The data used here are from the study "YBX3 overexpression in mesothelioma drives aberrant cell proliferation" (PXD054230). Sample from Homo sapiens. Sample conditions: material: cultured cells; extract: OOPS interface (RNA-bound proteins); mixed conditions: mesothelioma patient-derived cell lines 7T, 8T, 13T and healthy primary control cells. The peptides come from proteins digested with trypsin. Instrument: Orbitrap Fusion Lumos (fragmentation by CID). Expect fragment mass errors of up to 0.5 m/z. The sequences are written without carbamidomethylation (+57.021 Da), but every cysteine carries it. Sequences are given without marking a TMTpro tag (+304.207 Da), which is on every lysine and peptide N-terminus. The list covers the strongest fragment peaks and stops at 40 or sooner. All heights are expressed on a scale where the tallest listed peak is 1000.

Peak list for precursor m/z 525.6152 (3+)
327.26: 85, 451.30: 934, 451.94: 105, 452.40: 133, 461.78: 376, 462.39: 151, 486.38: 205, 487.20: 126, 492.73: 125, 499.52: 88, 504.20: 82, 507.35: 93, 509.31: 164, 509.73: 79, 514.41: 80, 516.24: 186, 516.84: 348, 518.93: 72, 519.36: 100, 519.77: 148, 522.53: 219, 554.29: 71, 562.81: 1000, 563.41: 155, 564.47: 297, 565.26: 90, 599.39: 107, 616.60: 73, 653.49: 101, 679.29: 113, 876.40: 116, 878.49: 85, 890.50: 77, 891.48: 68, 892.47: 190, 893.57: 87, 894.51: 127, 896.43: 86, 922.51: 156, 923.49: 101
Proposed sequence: GSTEDQMAK, probability 99%
PTMs: only the fixed ones | Error: -1.9 ppm | Cleavages seen: 4 of 8 | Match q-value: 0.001 | Protein match: Plasminogen activator inhibitor 2 (SERPINB2, P05120) | Taxon: Homo sapiens
Labelled peaks:
562.81: b8(2+)
451.30: y1
461.78: b6(2+)
522.53: y2
922.51: b6
519.77: prec-H2O(3+)
679.29: b4
653.49: y3
923.49: b6 isotope
896.43: y5
327.26: y3(2+)